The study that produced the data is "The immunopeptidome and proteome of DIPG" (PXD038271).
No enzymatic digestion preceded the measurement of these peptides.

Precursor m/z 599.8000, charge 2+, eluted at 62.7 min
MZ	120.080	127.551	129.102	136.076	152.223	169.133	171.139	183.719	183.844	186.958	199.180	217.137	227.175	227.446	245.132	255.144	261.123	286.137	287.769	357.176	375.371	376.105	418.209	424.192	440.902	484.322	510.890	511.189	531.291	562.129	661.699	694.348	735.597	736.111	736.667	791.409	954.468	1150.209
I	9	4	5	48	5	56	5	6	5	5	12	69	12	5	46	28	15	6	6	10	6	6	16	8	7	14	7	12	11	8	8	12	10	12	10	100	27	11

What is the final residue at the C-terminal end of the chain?
Valine, i.e. V.

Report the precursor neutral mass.
Multiplying (m/z − 1.00728) by 2 gives a neutral mass of 1197.585 Da.

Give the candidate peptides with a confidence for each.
{"LMYPYIYHV": "99%"}

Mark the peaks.
| m/z | ion |
|---|---|
| 136.076 | immonium Y |
| 217.137 | a2 |
| 245.132 | b2 |
| 255.144 | y2 |
| 261.123 | int(YP) |
| 418.209 | y3 |
| 531.291 | y4 |
| 694.348 | y5 |
| 791.409 | y6 |
| 954.468 | y7 |